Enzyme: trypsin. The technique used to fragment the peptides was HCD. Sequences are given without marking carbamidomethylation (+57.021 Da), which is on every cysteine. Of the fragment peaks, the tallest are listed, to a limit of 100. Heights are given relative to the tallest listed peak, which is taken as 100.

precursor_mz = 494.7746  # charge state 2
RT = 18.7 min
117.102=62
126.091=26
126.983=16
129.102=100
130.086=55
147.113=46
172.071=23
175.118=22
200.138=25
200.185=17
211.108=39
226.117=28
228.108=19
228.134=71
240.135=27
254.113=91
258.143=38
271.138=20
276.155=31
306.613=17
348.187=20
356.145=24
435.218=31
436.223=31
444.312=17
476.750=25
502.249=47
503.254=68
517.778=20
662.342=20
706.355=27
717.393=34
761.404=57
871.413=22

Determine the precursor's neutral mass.
987.535 Da, obtained as 2 × (m/z − 1.00728).

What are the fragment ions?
[(147.113, "y1"), (348.187, "y3"), (435.218, "y4"), (662.342, "y6"), (761.404, "y7"), (228.134, "b2"), (129.102, "y1-18"), (130.086, "y1-17"), (211.108, "b2-17"), (200.138, "a2")]

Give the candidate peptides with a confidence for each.
VQVNISNSK (98%)

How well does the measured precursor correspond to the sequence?
Taking 494.7747 as the calculated m/z, the error equals -0.3 ppm.

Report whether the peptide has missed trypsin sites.
No missed cleavages.

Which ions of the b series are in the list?
b2.